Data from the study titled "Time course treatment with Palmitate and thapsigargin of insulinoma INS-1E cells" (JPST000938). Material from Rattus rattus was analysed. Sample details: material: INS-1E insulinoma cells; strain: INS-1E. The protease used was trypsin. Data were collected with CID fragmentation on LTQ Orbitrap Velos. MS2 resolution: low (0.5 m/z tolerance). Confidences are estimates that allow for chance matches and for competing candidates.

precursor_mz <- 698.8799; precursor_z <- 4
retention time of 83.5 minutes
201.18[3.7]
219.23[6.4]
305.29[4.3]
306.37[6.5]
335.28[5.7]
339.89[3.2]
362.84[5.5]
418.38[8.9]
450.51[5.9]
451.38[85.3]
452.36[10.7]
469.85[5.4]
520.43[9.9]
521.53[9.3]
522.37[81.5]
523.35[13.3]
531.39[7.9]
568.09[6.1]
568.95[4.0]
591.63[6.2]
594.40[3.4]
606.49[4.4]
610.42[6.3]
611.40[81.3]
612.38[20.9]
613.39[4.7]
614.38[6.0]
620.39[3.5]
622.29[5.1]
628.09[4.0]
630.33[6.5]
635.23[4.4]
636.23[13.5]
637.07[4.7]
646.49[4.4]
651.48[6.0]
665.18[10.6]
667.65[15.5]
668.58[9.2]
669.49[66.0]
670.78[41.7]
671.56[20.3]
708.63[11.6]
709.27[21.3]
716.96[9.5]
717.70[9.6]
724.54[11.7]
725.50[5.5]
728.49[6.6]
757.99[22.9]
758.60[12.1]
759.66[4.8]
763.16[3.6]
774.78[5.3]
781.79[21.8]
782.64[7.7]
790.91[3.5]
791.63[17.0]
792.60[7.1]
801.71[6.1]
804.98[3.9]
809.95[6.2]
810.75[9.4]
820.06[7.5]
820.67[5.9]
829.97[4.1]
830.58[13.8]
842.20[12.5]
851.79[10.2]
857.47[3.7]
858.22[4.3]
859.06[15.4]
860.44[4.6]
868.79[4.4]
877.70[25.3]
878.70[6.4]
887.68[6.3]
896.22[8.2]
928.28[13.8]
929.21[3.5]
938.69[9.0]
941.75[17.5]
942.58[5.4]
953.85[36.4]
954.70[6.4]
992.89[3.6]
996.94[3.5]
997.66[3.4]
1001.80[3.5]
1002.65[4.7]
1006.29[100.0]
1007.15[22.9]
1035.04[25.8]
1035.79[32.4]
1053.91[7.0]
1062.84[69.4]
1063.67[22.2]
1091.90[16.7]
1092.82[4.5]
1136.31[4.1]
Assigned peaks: 451.38 y1 +K[+304.2054]; 522.37 y2 +A; 669.49 y3 +F; 763.16 y10²⁺; 820.06 y12²⁺ +GG; 928.28 y14²⁺ +TD; 1001.80 y15²⁺ +F; 418.38 b1 +[+304.2054]-I; 531.39 b2 +I; 938.69 b5 +M[+15.9949]LF; 842.20 b12²⁺; 941.75 b14²⁺ +AQ; 1006.29 b15²⁺ +E; 1062.84 b16²⁺ +I; 1136.31 b17²⁺ +F; 651.48 y3-H2O; 520.43 y6²⁺ or b6²⁺; 791.63 b4 or y11²⁺; 877.70 y13²⁺ or b13²⁺; 452.36 y1 isotope; 523.35 y2 isotope
Shortlist:
1. [+304.2054]-IIM[+15.9949]LFTDGGEERAQEIFAK[+304.2054]: high
Modifications: an iTRAQ 8-plex tag on the N-terminus, oxidation on M3 and an iTRAQ 8-plex tag on K19; Theoretical neutral mass: 2791.5040 Da; Mass error: -4.8 ppm; Explained intensity: 41%; Bond coverage: 12 of 18; Observed mass: 2791.490 Da; Residues the ladder does not order: M3-L4, T6-D7, E10-R12, A13-Q14